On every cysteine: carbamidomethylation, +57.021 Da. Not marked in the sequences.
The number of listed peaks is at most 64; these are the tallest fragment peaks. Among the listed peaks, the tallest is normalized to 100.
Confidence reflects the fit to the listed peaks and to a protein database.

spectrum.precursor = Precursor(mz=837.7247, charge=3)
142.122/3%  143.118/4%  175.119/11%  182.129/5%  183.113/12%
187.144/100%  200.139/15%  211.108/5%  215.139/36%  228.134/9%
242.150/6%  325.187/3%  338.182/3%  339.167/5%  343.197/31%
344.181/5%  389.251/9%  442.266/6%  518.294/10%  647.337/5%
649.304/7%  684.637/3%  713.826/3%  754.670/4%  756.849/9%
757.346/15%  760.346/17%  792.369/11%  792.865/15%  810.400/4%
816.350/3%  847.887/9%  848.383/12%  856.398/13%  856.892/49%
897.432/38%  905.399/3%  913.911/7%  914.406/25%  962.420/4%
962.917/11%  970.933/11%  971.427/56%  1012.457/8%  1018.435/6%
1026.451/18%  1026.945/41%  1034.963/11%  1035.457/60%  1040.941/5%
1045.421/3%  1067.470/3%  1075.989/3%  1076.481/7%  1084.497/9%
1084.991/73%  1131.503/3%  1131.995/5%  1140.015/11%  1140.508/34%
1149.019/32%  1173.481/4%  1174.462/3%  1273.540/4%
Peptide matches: {"TLQVQNDQASQ(deam)REDSYEETIR": "probable, 85%", "TLQVQNDQ(deam)ASQREDSYEETIR": "unlikely, 5%"}
Same sequence; the site is what is uncertain.
PTMs: deamidation on Q11
Molecular formula: C102H163N31O43
Calculated monoisotopic mass: 2510.1521 Da
Explained intensity: 82%
Backbone bonds with an ion: 17 of 20
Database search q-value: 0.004
Peak annotations (first sequence): 175.119 [y1+]; 187.144 [a2+]; 200.139 [int(QV-CO)]; 215.139 [b2+]; 228.134 [int(QV)]; 242.150 [int(LQ)]; 325.187 [b3-H2O+]; 343.197 [b3+]; 344.181 [int(ETI)]; 389.251 [y3+]; 442.266 [b4+]; 518.294 [y4+]; 647.337 [y5+]; 649.304 [y10++]; 713.826 [y11++]; 757.346 [y12++]; 792.865 [y13++]; 810.400 [y6+]; 847.887 [y14-H2O++]; 848.383 [y14-NH3++]; 856.892 [y14++]; 897.432 [y7+]; 905.399 [y15-H2O++]; 914.406 [y15++]; 962.420 [y16-H2O++]; 962.917 [y16-NH3++]; 971.427 [y16++]; 1012.457 [y8+]; 1026.451 [y17-H2O++]; 1026.945 [y17-NH3++]; 1035.457 [y17++]; 1075.989 [y18-H2O++]; 1076.481 [y18-NH3++]; 1084.991 [y18++]; 1140.015 [y19-H2O++]; 1140.508 [y19-NH3++]; 1149.019 [y19++]

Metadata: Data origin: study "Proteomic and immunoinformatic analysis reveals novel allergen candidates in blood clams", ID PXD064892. Protease: trypsin. Instrument of acquisition: Orbitrap Exploris 240.